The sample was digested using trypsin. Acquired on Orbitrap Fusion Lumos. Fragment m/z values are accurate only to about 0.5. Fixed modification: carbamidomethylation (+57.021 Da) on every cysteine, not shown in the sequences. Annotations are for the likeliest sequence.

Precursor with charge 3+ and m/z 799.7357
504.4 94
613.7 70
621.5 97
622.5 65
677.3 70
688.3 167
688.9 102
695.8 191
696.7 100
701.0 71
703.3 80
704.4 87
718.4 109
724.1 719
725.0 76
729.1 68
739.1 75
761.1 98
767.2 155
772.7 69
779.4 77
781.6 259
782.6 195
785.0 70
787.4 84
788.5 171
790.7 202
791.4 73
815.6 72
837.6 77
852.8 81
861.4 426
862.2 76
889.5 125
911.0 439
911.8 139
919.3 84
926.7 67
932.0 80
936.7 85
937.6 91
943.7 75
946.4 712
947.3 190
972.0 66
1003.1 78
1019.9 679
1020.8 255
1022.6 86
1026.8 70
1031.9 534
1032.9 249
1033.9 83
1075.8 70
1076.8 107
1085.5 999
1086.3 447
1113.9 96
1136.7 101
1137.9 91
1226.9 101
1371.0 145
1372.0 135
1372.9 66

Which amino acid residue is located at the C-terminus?
The residue is lysine (K).

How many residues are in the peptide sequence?
21 amino acid residues.

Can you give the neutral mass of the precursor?
From (m/z − 1.00728) × 3 we get 2396.185 Da.

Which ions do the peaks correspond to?
621.5 y5 | 613.7 y11++ | 739.1 y13++ | 861.4 y15++ | 946.4 y17++ | 1019.9 y18++ | 1085.5 y19++ | 724.1 y19+++ | 677.3 b6 | 937.6 b17++ | 1075.8 b19++

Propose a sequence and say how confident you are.
VEMFAVEDHILGIQGHPEFTK, near certain

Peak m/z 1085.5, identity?
The peak at m/z 1085.5 belongs to y19++, i.e. the last 19 residues (MFAVEDHILGIQGHPEFTK), charge 2+.

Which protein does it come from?
Glutamine amidotransferase domain-containing protein (SELMODRAFT_128284, D8SZ09), residues 201 to 221; the same sequence is also encoded elsewhere (other genes: 1).